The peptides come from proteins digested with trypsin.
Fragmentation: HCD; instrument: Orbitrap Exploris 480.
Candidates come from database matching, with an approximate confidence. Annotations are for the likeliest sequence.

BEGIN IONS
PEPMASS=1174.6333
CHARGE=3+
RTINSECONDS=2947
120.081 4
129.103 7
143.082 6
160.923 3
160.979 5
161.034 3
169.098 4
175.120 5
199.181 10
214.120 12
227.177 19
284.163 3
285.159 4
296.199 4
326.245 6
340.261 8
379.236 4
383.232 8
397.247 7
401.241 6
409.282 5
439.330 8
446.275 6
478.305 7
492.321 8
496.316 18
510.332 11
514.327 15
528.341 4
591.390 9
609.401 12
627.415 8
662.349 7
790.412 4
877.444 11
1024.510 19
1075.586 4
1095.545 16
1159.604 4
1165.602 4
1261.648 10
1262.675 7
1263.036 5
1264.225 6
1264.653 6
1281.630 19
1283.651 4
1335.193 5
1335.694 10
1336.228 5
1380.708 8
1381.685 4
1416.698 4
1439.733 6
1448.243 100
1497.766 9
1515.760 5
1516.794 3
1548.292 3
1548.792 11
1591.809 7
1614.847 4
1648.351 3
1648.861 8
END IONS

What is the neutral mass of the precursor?
3520.878 Da = 3 × (m/z − 1.00728).

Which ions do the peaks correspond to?
175.120 y1 +R | 446.275 y4 +GTL | 662.349 y6 +SE | 790.412 y7 +Q | 877.444 y8 +S | 1024.510 y9 +F | 1095.545 y10 +A | 1281.630 y11 +W | 1380.708 y12 +V | 1261.648 y24++ | 1335.193 y25++ +F | 1448.243 y27++ +PE | 1497.766 y28++ +V | 1548.292 y29++ +T | 1591.809 y30++ +S | 1648.351 y31++ +L | 227.177 b2 +IL | 340.261 b3 +L | 528.341 b5 +ST | 627.415 b6 +V | 1439.733 y27-NH3++ | 409.282 b4-H2O | 510.332 b5-H2O | 609.401 b6-H2O | 199.181 a2 | 214.120 int GVG | 401.241 int LSTV | 120.081 F immonium | 1335.694 y25++ isotope | 1548.792 y29++ isotope | 1648.861 y31++ isotope

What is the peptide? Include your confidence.
ILLSTVPEFPSRPGVGSAYAVVWAFSQSEGTLR, probability 0.99